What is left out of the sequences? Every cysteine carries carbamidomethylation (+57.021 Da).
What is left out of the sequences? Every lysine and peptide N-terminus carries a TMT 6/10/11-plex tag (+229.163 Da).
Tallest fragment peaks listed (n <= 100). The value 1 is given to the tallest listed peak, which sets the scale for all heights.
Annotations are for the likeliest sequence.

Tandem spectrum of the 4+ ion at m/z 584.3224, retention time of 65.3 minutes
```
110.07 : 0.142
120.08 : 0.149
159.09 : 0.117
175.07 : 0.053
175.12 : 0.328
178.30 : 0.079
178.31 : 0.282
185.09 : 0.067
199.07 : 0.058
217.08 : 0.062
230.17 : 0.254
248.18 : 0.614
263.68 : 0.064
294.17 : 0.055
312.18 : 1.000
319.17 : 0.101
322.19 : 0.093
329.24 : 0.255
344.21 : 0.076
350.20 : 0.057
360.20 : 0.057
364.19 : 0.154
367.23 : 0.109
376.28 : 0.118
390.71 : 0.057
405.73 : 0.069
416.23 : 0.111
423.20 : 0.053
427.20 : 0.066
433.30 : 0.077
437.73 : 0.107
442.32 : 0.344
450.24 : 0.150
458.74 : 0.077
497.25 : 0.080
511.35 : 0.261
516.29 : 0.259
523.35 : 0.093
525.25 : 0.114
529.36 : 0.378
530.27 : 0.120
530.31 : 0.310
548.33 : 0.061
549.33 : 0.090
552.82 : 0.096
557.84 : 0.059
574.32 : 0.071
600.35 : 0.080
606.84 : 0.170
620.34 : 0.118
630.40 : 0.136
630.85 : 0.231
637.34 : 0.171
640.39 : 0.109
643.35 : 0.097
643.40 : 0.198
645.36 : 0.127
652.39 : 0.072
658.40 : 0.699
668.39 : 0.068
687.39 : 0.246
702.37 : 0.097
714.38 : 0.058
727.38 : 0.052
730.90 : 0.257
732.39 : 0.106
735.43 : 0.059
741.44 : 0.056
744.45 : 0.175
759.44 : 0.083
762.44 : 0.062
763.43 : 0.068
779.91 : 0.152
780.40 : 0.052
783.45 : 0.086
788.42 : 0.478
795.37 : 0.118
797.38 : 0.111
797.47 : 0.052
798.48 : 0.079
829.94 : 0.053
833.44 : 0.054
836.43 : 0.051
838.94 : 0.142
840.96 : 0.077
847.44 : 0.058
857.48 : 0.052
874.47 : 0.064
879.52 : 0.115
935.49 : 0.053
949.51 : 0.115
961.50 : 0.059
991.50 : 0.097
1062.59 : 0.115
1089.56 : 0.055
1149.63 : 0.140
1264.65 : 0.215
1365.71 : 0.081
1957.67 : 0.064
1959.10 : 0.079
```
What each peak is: y1 +R (175.12); y2 +H (312.18); y3 +D (427.20); y5 +PL (637.34); y5++ (319.17); y8 +PQE (991.50); y10++ +LR (630.85); y11++ +L (687.39); y12++ +S (730.90); y13++ +N[+0.9840] (788.42); y14++ +T (838.94); b1 +V (329.24); b2 +L (442.32); b3 +S (529.36); b4 +E (658.40); b5 +T (759.44); b6 +N[+0.9840] (874.47); b7 +S (961.50); y2-H2O (294.17); y13-NH3++ (779.91); y14-H2O++ (829.94); b3-H2O (511.35); b4-H2O (640.39); b5-H2O (741.44); b13-NH3++ (840.96); a4 (630.40); internal-SE-H2O (199.07); internal-SE (217.08); immonium H (110.07); tag ion (230.17)
Peptide matches:
1. VLSETN[+0.9840]SLLRPQEPLDHR (0.99)
Elemental formula: C98[13C]4H169N28[15N]O33; Bond coverage: 13 of 17; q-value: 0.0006; Measured neutral mass: 2333.260 Da; Order taken from the database: L9-R10, P11-E13, P14-L15

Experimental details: Sample from Arabidopsis thaliana. The sample: strain: Col-4; material: seedlings; genotype: wild type; medium: half-strength Murashige and Skoog, 1% sucrose, agar; fraction: 5. The digest was prepared with trypsin. Peptides were fragmented with HCD and the spectra were recorded on Orbitrap Fusion Lumos.